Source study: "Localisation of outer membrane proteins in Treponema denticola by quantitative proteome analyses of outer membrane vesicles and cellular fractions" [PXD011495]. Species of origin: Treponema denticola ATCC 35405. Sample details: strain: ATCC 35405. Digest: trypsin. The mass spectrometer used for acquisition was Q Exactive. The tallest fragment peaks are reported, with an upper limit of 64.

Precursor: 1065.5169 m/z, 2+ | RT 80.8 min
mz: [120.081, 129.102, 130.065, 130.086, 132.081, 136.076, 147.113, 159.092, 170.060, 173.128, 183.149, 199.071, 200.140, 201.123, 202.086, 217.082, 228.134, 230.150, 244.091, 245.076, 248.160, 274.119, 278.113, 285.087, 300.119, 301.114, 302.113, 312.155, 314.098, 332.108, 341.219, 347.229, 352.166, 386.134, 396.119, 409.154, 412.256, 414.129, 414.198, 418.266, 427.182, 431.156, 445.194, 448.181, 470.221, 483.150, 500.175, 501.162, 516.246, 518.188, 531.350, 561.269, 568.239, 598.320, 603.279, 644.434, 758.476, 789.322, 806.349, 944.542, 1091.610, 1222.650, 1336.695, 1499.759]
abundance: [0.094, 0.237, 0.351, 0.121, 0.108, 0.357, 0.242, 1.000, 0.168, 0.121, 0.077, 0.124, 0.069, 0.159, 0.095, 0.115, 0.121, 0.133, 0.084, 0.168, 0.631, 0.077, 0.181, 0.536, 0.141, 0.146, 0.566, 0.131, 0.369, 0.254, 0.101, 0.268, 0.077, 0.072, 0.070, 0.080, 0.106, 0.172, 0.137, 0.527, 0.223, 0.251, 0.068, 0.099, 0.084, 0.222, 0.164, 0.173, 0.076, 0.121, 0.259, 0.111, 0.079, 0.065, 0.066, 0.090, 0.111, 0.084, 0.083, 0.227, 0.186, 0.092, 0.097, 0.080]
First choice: WDESLYNMFGENLLAVTK (99%)
Modified residues: none; Molecular formula: C97H144N22O30S; Precursor mass error: +2.5 ppm; Matched intensity: 72%; Bond coverage: 15 of 17; Neutral mass: 2129.019 Da; Order not fixed by the main ion series: W1-D2, G10-E11
Ions assigned: y1 +K = 147.11, y2 +T = 248.16, y3 +V = 347.23, y4 +A = 418.27, y5 +L = 531.35, y6 +L = 644.43, y7 +N = 758.48, y9 +GE = 944.54, y10 +F = 1091.61, y11 +M = 1222.65, y12 +N = 1336.70, y13 +Y = 1499.76, b2 +WD = 302.11, b3 +E = 431.16, b4 +S = 518.19, y1-H2O = 129.10, y1-NH3 = 130.09, y2-H2O = 230.15, b4-H2O = 500.18, a2 = 274.12, int SL-CO = 173.13, int ES-H2O = 199.07, int NL-CO = 200.14, int SL = 201.12, int ES = 217.08, int NL = 228.13, int EN = 244.09, int DE = 245.08, int YN = 278.11, int GEN = 301.11, int DES-H2O = 314.10, int DES = 332.11, int NLL = 341.22, int YNM = 409.15, int NLLA = 412.26, int GENL = 414.20, int DESL = 445.19, int FGEN = 448.18, imm F = 120.08, imm Y = 136.08, imm W = 159.09